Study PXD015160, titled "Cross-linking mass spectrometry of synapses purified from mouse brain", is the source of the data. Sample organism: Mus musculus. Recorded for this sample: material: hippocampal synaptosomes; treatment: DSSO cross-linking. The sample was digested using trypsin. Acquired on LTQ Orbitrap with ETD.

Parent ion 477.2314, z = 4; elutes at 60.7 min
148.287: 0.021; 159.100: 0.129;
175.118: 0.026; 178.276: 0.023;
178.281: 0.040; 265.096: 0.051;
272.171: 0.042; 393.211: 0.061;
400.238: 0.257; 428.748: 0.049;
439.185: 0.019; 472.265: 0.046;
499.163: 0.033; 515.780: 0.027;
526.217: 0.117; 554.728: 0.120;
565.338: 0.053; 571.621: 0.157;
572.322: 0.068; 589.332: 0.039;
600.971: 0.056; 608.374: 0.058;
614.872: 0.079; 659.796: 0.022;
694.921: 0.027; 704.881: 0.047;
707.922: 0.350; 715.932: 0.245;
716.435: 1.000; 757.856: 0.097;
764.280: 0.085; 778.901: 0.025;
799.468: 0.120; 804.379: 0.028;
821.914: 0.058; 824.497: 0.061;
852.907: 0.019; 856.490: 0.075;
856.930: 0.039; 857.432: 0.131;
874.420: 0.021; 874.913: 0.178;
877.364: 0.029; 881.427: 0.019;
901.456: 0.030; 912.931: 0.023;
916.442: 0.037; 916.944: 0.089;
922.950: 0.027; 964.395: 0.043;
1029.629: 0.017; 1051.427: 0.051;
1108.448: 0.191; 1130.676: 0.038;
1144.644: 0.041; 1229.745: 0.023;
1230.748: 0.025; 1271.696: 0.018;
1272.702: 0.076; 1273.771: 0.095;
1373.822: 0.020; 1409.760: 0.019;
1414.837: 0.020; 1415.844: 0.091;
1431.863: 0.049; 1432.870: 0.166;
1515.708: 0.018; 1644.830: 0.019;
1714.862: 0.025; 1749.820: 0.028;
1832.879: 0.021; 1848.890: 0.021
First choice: SC[Carbamidomethyl]SM[Oxidation]HQLSSGIPVPHPR (99%)
Mods: carbamidomethylation on C2 and oxidation on M4; Formula: C79H128N26O25S2; Theoretical neutral mass: 1904.8985 Da; Precursor mass error: -1.1 ppm; Backbone bonds with an ion: 11 of 16; Protein match: Stromal interaction molecule 2 (Stim2, P83093); Taxon: Mus musculus; Order not fixed by the main ion series: S1-C2, S3-M4, I11-P12, V13-P14, H15-P16
Interpreted peaks:
- z1, 159.100
- y1, 175.118
- c2, 265.096
- y2, 272.171
- z3, 393.211
- z7^2+, 400.238
- z8^2+, 428.748
- c7^2+, 439.185
- z9^2+, 472.265
- c4, 499.163
- z10^2+, 515.780
- c9^2+, 526.217
- c10^2+, 554.728
- z11^2+, 572.322
- z5, 589.332
- c12^2+, 659.796
- z13^2+, 704.881
- c14^2+, 757.856
- c6, 764.280
- z7, 799.468
- z15^2+, 821.914
- z8, 856.490
- c16^2+, 874.913
- c7, 877.364
- c8, 964.395
- c9, 1051.427
- c10, 1108.448
- z11+1, 1144.644
- z12, 1271.696
- z12+1, 1272.702
- z13+1, 1409.760